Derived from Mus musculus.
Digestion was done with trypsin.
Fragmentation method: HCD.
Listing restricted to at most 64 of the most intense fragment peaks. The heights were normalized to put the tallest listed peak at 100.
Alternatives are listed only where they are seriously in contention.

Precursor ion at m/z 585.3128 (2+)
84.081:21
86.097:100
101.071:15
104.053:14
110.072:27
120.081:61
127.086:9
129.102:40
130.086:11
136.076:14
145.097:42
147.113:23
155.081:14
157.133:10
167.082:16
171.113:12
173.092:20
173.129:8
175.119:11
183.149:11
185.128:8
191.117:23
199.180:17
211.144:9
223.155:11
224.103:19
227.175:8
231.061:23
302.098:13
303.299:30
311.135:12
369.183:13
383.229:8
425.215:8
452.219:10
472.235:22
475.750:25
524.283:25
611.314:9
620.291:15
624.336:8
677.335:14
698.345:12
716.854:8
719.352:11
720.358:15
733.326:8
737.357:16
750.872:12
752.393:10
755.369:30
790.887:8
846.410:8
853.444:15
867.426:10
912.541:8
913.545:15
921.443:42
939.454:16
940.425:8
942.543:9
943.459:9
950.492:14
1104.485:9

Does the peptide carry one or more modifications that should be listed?
No, nothing to report.

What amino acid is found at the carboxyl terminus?
It is leucine or isoleucine (L/I).

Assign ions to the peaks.
86.10 (imm(L/I)), 921.44 (b10-H2O), 755.37 (b8), 110.07 (imm(H)), 524.28 (b5), 939.45 (b10), 737.36 (b8-H2O), 369.18 (b8-H2O++), 698.35 (b7), 611.31 (b6), 425.22 (b4)

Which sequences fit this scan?
HTSVVSSGPSVL
Reliability: 0.99

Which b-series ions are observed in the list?
b4, b5, b6, b7, b8 and b10.